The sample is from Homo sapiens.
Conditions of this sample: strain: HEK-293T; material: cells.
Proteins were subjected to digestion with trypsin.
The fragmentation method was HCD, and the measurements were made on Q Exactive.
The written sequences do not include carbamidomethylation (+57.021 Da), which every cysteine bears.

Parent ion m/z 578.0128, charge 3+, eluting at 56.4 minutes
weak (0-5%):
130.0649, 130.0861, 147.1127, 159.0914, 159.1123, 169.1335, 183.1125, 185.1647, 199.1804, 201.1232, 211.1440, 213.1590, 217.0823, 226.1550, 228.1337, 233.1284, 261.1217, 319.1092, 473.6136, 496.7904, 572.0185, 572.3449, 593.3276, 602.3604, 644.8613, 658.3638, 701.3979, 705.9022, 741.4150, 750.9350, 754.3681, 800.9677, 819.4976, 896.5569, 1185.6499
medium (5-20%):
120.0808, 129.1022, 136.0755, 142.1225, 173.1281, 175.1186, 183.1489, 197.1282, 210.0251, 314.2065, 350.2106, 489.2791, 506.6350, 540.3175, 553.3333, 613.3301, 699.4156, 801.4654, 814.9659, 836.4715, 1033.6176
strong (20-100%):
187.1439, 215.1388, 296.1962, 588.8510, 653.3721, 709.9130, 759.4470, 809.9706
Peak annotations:
175.12 y1 +R
489.28 y4 +QVS
602.36 y5 +I
699.42 y6 +P
350.21 y6^2
836.47 y7 +H
496.79 y8^2 +R
553.33 y9^2 +L
588.85 y10^2 +A
653.37 y11^2 +E
709.91 y12^2 +L
473.61 y12^3
759.45 y13^2 +V
506.64 y13^3
809.97 y14^2 +T
540.32 y14^3
215.14 b2 +IT
314.21 b3 +V
896.56 b8
1033.62 b9 +H
644.86 y11-NH3^2
701.40 y12-NH3^2
750.94 y13-NH3^2
800.97 y14-H2O^2
801.47 y14-NH3^2
197.13 b2-H2O
296.20 b3-H2O
187.14 a2
173.13 int TV-CO
183.11 int TV-H2O
183.15 int PI-CO
185.16 int VL-CO
201.12 int TV
211.14 int PI
213.16 int VL
228.13 int QV
Assignment: ITVLEALRHPIQVSR
Conf.: 0.99
Chemical formula: C77H134N24O21 | Theoretical neutral mass: 1731.0155 Da | Intensity explained: 83% | Cleavages seen: 12 of 14 | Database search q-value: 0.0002